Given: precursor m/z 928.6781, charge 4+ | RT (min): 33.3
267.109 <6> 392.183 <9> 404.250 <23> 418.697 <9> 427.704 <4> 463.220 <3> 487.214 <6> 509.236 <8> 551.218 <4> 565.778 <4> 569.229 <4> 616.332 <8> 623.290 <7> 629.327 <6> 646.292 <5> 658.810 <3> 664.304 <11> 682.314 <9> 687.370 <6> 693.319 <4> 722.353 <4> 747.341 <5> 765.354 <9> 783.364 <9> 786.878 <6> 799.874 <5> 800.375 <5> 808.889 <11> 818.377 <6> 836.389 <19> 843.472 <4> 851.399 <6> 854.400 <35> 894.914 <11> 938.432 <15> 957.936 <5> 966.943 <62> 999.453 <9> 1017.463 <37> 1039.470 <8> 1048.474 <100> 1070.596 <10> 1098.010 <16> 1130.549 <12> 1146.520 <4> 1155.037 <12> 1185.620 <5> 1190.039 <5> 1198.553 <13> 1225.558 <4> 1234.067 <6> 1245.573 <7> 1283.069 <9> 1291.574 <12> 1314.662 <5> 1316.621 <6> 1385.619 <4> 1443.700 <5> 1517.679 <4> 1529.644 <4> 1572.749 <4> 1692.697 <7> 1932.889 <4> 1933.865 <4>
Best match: E(me)HSNSITAYIDASNVYGSSEEEEDNLRAPDGSLK
Certainty: low, 55%
Identified fragments: 392.18 b7^2; 404.25 y4; 418.70 b8-18^2; 427.70 b8^2; 463.22 int(AYID); 509.24 b9^2; 551.22 b5-18; 565.78 b10^2; 569.23 b5; 616.33 y6; 623.29 b11^2; 658.81 b12^2; 664.30 b6-18; 682.31 b6; 687.37 y7; 693.32 b13-18^2; 722.35 y13^2; 765.35 b7-18; 783.36 b7; 786.88 y14^2; 799.87 b15-18^2; 800.38 b15-17^2; 808.89 b15^2; 836.39 b8-18; 843.47 y8; 851.40 y15^2; 854.40 b8; 894.91 y16^2; 938.43 y17^2; 957.94 y18-18^2; 966.94 y18^2; 999.45 b9-18; 1017.46 b9; 1039.47 y19-18^2; 1048.47 y19^2; 1070.60 y10; 1098.01 y20^2; 1130.55 b10; 1146.52 y21-17^2; 1155.04 y21^2; 1185.62 y11; 1190.04 y22-17^2; 1198.55 y22^2; 1225.56 y23-17^2; 1234.07 y23^2; 1245.57 b11; 1283.07 y24-17^2; 1291.57 y24^2; 1314.66 y12; 1316.62 b12; 1385.62 b13-18; 1443.70 y13; 1517.68 b14; 1572.75 y14; 1932.89 y18

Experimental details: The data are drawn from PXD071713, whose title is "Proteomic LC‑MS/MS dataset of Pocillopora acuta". Derived from Pocillopora acuta. Sample conditions: material: whole larvae (pool of 10); time: stage 4 settler. The peptides result from digestion with trypsin. MS instrument: Q Exactive HF | fragmentation: HCD.